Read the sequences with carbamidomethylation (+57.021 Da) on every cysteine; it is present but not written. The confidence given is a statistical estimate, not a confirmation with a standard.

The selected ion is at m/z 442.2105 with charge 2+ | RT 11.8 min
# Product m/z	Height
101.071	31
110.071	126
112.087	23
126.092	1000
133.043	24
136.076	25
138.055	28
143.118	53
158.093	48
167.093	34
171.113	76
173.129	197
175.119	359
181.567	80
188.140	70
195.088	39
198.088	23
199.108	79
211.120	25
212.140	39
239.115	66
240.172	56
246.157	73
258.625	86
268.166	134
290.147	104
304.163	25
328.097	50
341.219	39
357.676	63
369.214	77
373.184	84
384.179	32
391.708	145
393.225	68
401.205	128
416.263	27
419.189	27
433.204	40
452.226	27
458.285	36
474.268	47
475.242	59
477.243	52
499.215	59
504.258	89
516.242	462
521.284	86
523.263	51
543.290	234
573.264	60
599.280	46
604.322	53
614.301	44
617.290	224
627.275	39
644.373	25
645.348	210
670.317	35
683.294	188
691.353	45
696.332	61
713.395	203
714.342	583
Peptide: QSM[+15.9949]QFAR (confidence 90%)
Modified residues: oxidation on M3
Calculated mass: 882.4018 Da
Precursor mass error: +5.3 ppm
Matched intensity: 14%
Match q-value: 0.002
Observed mass: 882.406 Da
Peak identities:
101.071: a1
112.087: immonium R-NH3
158.093: y1-NH3
175.119: y1
198.088: b2-H2O
246.157: y2
393.225: y3
433.204: parent-H2O^2+
504.258: y4-NH3
521.284: y4
604.322: y5-CH4SO
691.353: y6-CH4SO

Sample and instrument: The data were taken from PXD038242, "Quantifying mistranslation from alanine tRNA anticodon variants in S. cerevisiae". Source organism: Saccharomyces cerevisiae. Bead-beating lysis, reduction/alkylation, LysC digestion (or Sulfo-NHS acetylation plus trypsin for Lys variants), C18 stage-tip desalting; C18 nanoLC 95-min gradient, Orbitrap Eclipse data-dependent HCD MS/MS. Cleavage enzyme: trypsin. The instrument in this experiment was Orbitrap Eclipse; ions were fragmented by HCD.